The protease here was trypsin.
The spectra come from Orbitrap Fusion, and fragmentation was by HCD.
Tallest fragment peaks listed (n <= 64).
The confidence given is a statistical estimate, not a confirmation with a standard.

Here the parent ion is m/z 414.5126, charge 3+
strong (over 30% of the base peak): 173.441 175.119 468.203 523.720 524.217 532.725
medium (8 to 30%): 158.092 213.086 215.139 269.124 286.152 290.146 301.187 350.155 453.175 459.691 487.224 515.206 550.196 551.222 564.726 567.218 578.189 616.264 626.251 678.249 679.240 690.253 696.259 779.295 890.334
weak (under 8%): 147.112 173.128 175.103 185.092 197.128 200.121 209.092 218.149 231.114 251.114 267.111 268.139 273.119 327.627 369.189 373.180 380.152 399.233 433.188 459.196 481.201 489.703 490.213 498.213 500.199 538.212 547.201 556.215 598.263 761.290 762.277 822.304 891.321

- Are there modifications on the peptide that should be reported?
  Yes. To be listed: oxidation on M4 and dioxidation on M7.

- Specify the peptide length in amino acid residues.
  A total of 9 residues.

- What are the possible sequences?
  LERM(ox)ENM(diox)DR (very likely, 90%)

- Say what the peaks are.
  [(175.12, "y1"), (290.15, "y2"), (453.18, "y3"), (567.22, "y4"), (696.26, "y5"), (500.20, "y7²⁺"), (564.73, "y8²⁺"), (399.23, "b3"), (200.12, "b3²⁺"), (158.09, "y1-NH3"), (273.12, "y2-NH3"), (550.20, "y4-NH3"), (678.25, "y5-H2O"), (679.24, "y5-NH3"), (779.30, "y6-CH4SO"), (468.20, "y7-CH4SO²⁺"), (532.73, "y8-CH4SO²⁺"), (556.22, "y8-NH3²⁺"), (215.14, "a2"), (433.19, "internal ERM(ox)")]

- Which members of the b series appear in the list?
  b3.

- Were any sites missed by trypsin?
  Missed after R3; count 1.

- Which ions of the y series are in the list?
  y1, y2, y3, y4, y5, y7 and y8.